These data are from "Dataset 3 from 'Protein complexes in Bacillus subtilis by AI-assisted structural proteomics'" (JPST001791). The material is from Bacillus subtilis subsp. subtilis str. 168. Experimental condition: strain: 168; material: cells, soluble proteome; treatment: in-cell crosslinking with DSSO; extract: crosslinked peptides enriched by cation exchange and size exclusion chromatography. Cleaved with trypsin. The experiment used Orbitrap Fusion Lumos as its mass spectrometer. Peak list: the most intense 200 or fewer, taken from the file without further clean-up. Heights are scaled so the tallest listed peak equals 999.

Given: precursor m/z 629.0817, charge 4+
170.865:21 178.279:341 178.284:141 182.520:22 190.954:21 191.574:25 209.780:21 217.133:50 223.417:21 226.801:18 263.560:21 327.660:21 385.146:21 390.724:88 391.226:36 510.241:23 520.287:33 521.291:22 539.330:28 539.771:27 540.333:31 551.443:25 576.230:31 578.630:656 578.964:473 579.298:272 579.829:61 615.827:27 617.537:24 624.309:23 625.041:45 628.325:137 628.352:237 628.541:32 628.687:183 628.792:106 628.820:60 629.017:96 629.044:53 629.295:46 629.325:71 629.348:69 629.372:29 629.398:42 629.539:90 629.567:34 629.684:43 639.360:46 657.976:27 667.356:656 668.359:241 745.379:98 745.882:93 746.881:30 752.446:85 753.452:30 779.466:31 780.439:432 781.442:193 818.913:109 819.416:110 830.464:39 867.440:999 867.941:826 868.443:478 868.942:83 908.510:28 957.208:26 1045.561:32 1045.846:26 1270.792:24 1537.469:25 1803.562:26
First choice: RYISFIPFSEDIHELTLTGFK - near certain
Modifications: none | Calculated mass: 2512.3002 Da | Precursor error: -1.0 ppm | Matched intensity: 72% | Bonds covered: 10 of 20 | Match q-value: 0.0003 | Source protein: Thiamine pyrophosphokinase (thiN, O34664) | Residues: 153-173 | Species: Bacillus subtilis | Order taken from the database: R1-I3, S9-D11, L15-K21
Assigned peaks: b3^2 217.13 | b6^2 390.72 | b6^2 iso1 391.23 | b4 520.29 | b4 iso1 521.29 | internal PFSED 576.23 | y15^3 578.63 | y15^3 iso1 578.96 | y15^3 iso2 579.30 | y10^2 579.83 | a5 639.36 | b5 667.36 | b5 iso1 668.36 | y13^2 745.38 | y13^2 iso1 745.88 | a6 752.45 | a6 iso1 753.45 | y7 779.47 | b6 780.44 | b6 iso1 781.44 | y14^2 818.91 | y14^2 iso1 819.42 | y15^2 867.44 | y15^2 iso1 867.94 | y15^2 iso2 868.44 | y15^2 iso3 868.94 | y8 908.51 | y9 1045.56